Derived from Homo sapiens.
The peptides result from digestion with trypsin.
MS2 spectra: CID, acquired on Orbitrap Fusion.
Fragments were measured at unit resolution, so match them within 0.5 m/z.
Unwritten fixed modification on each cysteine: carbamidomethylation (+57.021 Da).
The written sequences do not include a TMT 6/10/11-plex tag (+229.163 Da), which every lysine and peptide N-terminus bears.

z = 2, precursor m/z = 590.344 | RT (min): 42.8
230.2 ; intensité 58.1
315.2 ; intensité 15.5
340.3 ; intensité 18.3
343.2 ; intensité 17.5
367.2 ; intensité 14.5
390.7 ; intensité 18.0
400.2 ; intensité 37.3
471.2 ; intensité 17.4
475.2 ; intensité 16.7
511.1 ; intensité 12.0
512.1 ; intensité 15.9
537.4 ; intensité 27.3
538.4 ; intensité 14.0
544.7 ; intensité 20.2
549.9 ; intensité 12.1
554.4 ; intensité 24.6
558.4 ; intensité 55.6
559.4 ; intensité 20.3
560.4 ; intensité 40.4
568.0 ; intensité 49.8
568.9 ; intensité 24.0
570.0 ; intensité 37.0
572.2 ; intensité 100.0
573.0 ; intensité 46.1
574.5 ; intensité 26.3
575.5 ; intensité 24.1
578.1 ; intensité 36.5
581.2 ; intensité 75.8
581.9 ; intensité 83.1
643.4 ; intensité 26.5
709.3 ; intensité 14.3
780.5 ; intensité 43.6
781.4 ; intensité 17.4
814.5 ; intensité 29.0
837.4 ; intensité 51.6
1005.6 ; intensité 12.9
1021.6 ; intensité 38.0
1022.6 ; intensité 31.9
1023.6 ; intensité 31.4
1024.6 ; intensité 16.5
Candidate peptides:
  IQTAHPAGR 99%
Monoisotopic mass: 1178.6723 Da
Intensity explained: 30%
Bonds covered: 5 of 8
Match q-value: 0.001
Source protein: Protein furry homolog-like (FRYL, O94915)
Protein's organism: Homo sapiens
Neutral mass: 1178.673 Da
Peak labels: 400.2: y(4); 537.4: y(5); 709.3: y(7); 837.4: y(8); 343.2: b(1); 471.2: b(2); 643.4: b(4); 780.5: b(5); 1005.6: b(8); 554.4: b(3)-H2O; 315.2: a(1); 581.2: precursor-H2O++; 781.4: b(5) 13C